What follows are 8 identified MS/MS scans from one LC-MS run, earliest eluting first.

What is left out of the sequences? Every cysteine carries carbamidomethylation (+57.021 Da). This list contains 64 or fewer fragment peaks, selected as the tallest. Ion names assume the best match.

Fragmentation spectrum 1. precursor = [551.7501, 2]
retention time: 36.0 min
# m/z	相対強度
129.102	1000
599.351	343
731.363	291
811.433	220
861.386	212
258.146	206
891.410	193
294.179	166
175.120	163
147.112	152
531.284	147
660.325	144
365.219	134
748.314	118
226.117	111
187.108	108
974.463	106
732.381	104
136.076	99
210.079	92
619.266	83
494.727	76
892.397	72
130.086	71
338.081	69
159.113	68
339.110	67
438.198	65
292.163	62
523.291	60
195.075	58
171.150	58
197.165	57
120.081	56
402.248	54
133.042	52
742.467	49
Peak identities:
731.363 y6
891.410 y7
175.120 y1
531.284 y4
660.325 y5
494.727 y8²⁺
195.075 b2-NH3
402.248 y3
133.042 imm C(cam)
Top candidate: NPCAEENLR - 99%
Modifications: only the fixed ones; Formula: C43H71N15O17S; Calculated mass: 1101.4873 Da; Intensity explained: 23%; Taxon: Rattus norvegicus

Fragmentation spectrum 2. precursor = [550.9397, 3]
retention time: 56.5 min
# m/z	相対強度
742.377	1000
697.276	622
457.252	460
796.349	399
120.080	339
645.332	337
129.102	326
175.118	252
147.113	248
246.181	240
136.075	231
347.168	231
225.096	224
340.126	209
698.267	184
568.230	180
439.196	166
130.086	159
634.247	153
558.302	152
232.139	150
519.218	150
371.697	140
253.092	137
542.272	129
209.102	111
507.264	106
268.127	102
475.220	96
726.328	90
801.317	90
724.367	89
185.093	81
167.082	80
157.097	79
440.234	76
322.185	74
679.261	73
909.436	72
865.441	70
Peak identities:
742.377 y7
697.276 b6
457.252 y4
796.349 b7
645.332 y6
175.118 y1
225.096 b2
340.126 b3
568.230 b5
439.196 b4
558.302 y5
371.697 y7²⁺
253.092 int HD
724.367 y7-H2O
185.093 int PS
167.082 int PS-H2O
157.097 int PS-CO
679.261 b6-H2O
909.436 b8
Top candidate: SHDVEEVLPSTPANR - 99%
Modifications: none; Formula: C69H111N21O26; Calculated mass: 1649.8009 Da; Intensity explained: 59%; Taxon: Rattus norvegicus

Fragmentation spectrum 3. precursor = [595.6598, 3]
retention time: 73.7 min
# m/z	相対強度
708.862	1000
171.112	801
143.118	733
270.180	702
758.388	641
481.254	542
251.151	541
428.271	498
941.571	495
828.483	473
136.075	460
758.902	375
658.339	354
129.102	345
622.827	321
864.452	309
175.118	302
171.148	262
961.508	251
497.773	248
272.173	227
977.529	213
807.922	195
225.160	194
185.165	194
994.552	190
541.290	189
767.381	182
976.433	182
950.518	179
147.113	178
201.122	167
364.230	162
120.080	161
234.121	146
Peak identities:
708.862 y13²⁺
171.112 b2
143.118 a2
270.180 b3
428.271 y3
136.075 imm Y
658.339 y12²⁺
175.118 y1
497.773 y9²⁺
272.173 y2
541.290 y10²⁺
767.381 y7-NH3
201.122 int VT
Top candidate: GIVVTAYSPLGSPDRPR - 99%
Modifications: none; Formula: C79H129N23O24; Calculated mass: 1783.9581 Da; Intensity explained: 47%

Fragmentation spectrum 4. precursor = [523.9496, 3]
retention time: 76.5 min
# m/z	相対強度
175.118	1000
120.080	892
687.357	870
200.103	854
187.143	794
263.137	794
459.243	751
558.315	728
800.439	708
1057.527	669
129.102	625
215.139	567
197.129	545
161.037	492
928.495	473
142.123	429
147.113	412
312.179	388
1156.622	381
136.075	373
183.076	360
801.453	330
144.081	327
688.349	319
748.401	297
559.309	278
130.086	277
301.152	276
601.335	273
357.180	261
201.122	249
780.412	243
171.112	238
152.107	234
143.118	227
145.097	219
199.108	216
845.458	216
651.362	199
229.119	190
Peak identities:
175.118 y1
120.080 imm F
687.357 y5
200.103 int AQ
187.143 a2
459.243 y3
558.315 y4
800.439 y6
1057.527 y8
215.139 b2
197.129 b2-H2O
928.495 y7
312.179 y2
1156.622 y9
301.152 int TAQ
201.122 int VE-CO
229.119 int VE
Top candidate: LTAQVEQLEVFHR - 99%
Modifications: none; Formula: C70H112N20O21; Calculated mass: 1568.8311 Da; Intensity explained: 58%; Taxon: Rattus norvegicus

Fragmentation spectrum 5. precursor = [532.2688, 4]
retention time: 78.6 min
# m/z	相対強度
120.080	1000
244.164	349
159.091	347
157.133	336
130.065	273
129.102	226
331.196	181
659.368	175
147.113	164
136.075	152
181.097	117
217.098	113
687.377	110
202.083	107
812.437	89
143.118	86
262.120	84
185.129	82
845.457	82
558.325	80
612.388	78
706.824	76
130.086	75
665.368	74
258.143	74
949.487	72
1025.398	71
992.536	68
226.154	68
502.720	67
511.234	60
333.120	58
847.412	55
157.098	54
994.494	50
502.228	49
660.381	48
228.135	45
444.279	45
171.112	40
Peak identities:
120.080 imm F
244.164 y2
159.091 imm W
129.102 y1-H2O
331.196 y3
659.368 y6
147.113 y1
262.120 b2
845.457 y7
558.325 y5
130.086 y1-NH3
992.536 y8
226.154 y2-H2O
502.720 b10-NH3²⁺
511.234 b10²⁺
157.098 y3-H2O²⁺
502.228 b10-H2O²⁺
228.135 int IN
444.279 y4
Top candidate: FNGGGHINHSIFWTNLSPK - 99%
Modifications: none; Formula: C98H140N28O26; Calculated mass: 2125.0494 Da; Intensity explained: 60%; Taxon: Rattus norvegicus

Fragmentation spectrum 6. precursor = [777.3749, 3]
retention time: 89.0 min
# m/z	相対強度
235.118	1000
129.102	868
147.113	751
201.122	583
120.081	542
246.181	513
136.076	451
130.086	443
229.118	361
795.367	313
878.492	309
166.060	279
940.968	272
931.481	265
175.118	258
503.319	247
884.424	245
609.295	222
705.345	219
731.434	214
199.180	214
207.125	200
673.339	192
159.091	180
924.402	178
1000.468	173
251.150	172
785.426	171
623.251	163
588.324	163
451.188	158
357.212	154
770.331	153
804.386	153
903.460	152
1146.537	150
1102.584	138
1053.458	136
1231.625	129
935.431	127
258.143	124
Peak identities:
129.102 y1-H2O
147.113 y1
120.081 imm F
246.181 y2
130.086 y1-NH3
878.492 y7
503.319 y4
705.345 y17³⁺
731.434 y6
1000.468 y16-NH3²⁺
451.188 b4
357.212 y3-H2O
770.331 int PHLCDF
1102.584 y9
1231.625 y10
Top candidate: TDPHLCDFLESHFLDKEVK - 90%
Modifications: only the fixed ones; Formula: C104H156N26O33S; Calculated mass: 2329.1049 Da; Intensity explained: 43%

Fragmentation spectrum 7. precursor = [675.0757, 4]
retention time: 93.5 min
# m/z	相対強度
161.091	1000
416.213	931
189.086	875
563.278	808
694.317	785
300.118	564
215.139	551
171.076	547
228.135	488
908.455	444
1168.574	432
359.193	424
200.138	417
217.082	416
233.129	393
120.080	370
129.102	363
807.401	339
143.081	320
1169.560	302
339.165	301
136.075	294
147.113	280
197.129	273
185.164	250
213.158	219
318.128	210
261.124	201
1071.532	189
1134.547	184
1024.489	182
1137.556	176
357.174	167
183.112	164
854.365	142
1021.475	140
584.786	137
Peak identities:
161.091 a2
416.213 y4
189.086 b2
563.278 y5
694.317 y6
300.118 b3-H2O
215.139 int TI
171.076 b2-H2O
228.135 int LN
908.455 y8
1168.574 y10
359.193 y3
200.138 int LN-CO
217.082 int SE
233.129 int PY-CO
120.080 imm F
129.102 y1-H2O
807.401 y7
339.165 int ELN-H2O
136.075 imm Y
147.113 y1
197.129 int TI-H2O
318.128 b3
261.124 int PY
1071.532 y9
357.174 int ELN
584.786 y10²⁺
Top candidate: TSELNLDQFHDKTPYTIMFGPDK - 99%
Modifications: none; Formula: C121H181N29O39S; Calculated mass: 2696.2792 Da; Intensity explained: 85%; Taxon: Rattus norvegicus

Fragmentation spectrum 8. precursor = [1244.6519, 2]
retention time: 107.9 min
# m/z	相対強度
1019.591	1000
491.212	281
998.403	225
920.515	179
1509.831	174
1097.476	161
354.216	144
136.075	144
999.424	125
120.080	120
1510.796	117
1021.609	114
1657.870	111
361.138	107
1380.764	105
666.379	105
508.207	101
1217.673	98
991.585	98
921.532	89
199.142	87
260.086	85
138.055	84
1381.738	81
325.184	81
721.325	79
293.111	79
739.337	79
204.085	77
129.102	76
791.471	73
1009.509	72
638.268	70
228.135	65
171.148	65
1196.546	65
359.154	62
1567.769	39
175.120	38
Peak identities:
1019.591 b10
491.212 int PTYE
920.515 b9
354.216 b4
136.075 imm Y
120.080 imm F
1380.764 b13
666.379 int PLNLEV
1217.673 b12
260.086 int SGD
325.184 int PLN
791.471 b8
359.154 int SGDV
Top candidate: KGPAPLNLEVPTYEFTSGDVVVVG - 90%
Modifications: none; Formula: C114H178N26O36; Calculated mass: 2487.2897 Da; Intensity explained: 50%; Taxon: Rattus norvegicus

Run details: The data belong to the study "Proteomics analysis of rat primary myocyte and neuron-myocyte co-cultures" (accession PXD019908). Sample: Rattus norvegicus. Protease: trypsin. Analysis was carried out on Q Exactive.